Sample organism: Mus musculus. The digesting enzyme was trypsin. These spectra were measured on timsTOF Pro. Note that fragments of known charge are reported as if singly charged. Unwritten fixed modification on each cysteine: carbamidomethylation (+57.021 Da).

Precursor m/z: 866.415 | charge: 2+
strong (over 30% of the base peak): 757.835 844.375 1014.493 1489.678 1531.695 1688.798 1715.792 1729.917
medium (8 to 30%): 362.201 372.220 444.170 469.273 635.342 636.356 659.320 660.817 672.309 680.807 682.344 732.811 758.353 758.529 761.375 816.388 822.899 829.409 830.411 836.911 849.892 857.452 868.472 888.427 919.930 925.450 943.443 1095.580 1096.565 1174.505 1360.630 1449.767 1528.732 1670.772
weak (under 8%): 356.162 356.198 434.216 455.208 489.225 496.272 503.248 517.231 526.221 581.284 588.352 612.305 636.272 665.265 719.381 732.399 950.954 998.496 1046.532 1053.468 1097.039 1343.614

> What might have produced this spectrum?
1. TVK[Carbamyl]WCAVSEHENTK (0.90)

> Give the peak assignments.
y3 362.201
b3 372.220
y11^2+ 680.807
y12-NH3^2+ 757.835
y7 844.375
b7 888.427
y8-H2O 925.450
y8 943.443
y9 1014.493
y10 1174.505
y12 1531.695

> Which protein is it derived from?
Serotransferrin (Tf, Q921I1), residues 24 to 37 (other genes whose proteins hold it: 1).